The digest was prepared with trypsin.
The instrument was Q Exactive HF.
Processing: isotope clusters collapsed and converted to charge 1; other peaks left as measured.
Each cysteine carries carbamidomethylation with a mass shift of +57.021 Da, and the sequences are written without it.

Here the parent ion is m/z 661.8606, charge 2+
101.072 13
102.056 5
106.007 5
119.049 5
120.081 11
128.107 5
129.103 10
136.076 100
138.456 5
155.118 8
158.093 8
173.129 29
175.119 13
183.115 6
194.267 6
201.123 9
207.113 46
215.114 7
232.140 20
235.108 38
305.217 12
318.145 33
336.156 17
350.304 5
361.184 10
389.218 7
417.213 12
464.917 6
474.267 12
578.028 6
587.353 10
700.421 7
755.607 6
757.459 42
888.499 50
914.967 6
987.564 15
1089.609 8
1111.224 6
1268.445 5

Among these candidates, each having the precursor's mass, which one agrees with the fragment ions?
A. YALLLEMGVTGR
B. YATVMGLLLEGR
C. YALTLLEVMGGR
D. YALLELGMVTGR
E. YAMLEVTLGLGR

The peptide is YATVMGLLLEGR (B). Counting the matched b and y ions gives 3 for A, 10 for B, 3 for C, 3 for D and 3 for E.

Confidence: very high, 99%
Assignments:
| m/z | ion |
|---|---|
| 102.056 | imm. E |
| 136.076 | imm. Y |
| 158.093 | y1-NH3 |
| 173.129 | internal TV-CO |
| 175.119 | y1 |
| 183.115 | internal TV-H2O |
| 201.123 | internal TV |
| 207.113 | a2 |
| 215.114 | y2-NH3 |
| 232.140 | y2 |
| 235.108 | b2 |
| 318.145 | b3-H2O |
| 336.156 | b3 |
| 361.184 | y3 |
| 417.213 | b4-H2O |
| 474.267 | y4 |
| 587.353 | y5 |
| 757.459 | y7 |
| 888.499 | y8 |
| 987.564 | y9 |